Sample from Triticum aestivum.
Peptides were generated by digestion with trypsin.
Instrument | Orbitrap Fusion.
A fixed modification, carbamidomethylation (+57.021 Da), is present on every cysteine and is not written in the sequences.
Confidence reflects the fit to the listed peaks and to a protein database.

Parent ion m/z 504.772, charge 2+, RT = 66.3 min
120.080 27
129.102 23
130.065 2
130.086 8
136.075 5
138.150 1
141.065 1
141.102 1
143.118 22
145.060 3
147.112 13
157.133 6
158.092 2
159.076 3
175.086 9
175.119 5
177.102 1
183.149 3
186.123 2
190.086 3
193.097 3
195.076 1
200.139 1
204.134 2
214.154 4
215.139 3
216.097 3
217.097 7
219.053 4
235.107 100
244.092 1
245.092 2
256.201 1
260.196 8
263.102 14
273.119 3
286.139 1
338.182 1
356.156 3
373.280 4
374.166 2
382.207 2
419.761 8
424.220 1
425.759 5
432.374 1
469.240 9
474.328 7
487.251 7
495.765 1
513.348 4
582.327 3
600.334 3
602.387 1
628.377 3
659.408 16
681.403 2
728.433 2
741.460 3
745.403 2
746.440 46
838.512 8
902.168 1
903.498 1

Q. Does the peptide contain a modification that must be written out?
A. No.

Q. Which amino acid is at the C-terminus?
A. Lysine (K).

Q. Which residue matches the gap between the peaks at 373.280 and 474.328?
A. The residue matching the gap of 101.048 is threonine (T), residue mass 101.048.

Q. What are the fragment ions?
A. 120.080 is Imm-F | 129.102 is y1-H2O | 130.086 is y1-NH3 | 145.060 is internal SG | 147.112 is y1 | 215.139 is internal TL | 235.107 is a2 | 245.092 is b2-H2O | 260.196 is y2 | 263.102 is b2 | 273.119 is internal SGQ | 373.280 is y3 | 374.166 is internal SGQT | 474.328 is y4 | 495.765 is parent-H2O^2 | 602.387 is y5 | 659.408 is y6 | 728.433 is y7-H2O | 746.440 is y7

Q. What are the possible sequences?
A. DFSGQTLIK
Assignment confidence: almost certain, 99%

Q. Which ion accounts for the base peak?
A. Ion: a2. m/z: 235.107. Corresponds to the first 2 residues (DF), charge 1+, minus CO.

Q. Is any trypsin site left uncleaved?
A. None.